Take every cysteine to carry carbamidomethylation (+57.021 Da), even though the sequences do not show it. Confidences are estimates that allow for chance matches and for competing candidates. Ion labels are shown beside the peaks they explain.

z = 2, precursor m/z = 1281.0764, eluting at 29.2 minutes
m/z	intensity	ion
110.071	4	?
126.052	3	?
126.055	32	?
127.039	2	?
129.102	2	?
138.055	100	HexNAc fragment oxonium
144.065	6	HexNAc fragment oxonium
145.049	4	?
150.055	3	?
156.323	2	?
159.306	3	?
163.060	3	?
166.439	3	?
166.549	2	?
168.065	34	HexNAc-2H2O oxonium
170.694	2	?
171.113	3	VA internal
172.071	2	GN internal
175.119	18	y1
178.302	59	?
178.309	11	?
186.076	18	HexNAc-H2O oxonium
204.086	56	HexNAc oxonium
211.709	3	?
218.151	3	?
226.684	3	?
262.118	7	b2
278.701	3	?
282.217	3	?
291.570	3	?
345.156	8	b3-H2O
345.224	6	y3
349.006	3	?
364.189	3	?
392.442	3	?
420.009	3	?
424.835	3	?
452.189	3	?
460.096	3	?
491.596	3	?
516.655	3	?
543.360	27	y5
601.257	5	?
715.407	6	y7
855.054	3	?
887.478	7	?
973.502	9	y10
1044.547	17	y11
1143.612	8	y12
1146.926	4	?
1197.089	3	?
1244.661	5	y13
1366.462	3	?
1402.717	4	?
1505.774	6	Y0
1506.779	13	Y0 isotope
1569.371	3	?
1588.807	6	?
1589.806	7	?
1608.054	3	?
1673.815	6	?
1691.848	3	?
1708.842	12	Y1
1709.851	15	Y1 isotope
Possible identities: {"N[Glycan:HexNAc2Hex4]FTVASGNGDVVAVR as its M+1 isotope": 0.90}
Molecular formula: C104H170N22O52
Calculated mass: 2559.1334 Da
Bond coverage: 8 of 14

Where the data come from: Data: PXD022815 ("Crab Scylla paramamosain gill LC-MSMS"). Source organism: Scylla paramamosain. For digestion, trypsin was used. The instrument was Orbitrap Fusion Lumos, and the fragmentation method was HCD.